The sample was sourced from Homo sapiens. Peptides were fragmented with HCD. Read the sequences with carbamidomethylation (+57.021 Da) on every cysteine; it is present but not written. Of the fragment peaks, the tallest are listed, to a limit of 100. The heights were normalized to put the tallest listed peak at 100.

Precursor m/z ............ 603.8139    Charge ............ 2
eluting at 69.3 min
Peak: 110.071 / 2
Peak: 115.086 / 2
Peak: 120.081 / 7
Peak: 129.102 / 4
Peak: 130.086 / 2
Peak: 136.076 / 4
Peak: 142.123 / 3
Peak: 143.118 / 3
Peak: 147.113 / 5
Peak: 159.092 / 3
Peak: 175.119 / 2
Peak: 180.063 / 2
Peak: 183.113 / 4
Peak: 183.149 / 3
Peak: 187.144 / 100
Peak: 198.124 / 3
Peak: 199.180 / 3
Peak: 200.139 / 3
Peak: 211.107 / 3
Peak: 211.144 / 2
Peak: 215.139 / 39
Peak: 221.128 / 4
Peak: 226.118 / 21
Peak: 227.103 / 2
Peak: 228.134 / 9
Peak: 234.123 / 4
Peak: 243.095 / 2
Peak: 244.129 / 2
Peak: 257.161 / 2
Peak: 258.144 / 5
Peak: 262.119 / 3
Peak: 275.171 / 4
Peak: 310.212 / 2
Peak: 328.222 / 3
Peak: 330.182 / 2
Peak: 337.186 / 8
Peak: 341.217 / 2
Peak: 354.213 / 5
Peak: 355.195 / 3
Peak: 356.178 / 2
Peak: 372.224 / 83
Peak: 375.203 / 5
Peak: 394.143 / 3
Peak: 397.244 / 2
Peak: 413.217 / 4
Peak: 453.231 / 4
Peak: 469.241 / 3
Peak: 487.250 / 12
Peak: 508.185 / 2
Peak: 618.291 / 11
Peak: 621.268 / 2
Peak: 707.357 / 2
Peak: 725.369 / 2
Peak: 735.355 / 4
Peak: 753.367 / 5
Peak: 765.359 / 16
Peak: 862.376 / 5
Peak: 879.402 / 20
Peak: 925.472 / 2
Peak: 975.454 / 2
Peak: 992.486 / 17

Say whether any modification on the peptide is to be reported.
No modifications to list.

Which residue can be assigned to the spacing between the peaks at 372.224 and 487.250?
Taking the difference yields 115.026, in agreement with aspartate (D), residue mass 115.027.

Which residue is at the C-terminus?
K, lysine.

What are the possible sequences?
TLLNFMDPQK
Match confidence: 99%

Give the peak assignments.
120.081 immonium F, 129.102 y1-H2O, 130.086 y1-NH3, 147.113 y1, 187.144 a2, 198.124 internal PQ-CO, 200.139 internal LN-CO, 215.139 b2, 226.118 internal PQ, 228.134 internal LN, 234.123 internal NF-CO, 257.161 y2-H2O, 258.144 y2-NH3, 262.119 internal NF, 275.171 y2, 310.212 b3-H2O, 328.222 b3, 341.217 internal LLN, 354.213 y3-H2O, 355.195 y3-NH3, 372.224 y3, 375.203 internal LNF, 394.143 internal FMD, 469.241 y4-H2O, 487.250 y4, 508.185 internal NFMD, 618.291 y5, 765.359 y6, 862.376 y7-NH3, 879.402 y7, 975.454 y8-NH3, 992.486 y8

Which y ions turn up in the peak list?
y1, y2, y3, y4, y5, y6, y7 and y8.

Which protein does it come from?
Alpha-ketoglutarate-dependent dioxygenase FTO (FTO, Q9C0B1), residues 202 to 211.

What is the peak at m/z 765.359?
The annotation at m/z 765.359 is y6, which stands for the last 6 residues (FMDPQK), charge 1+.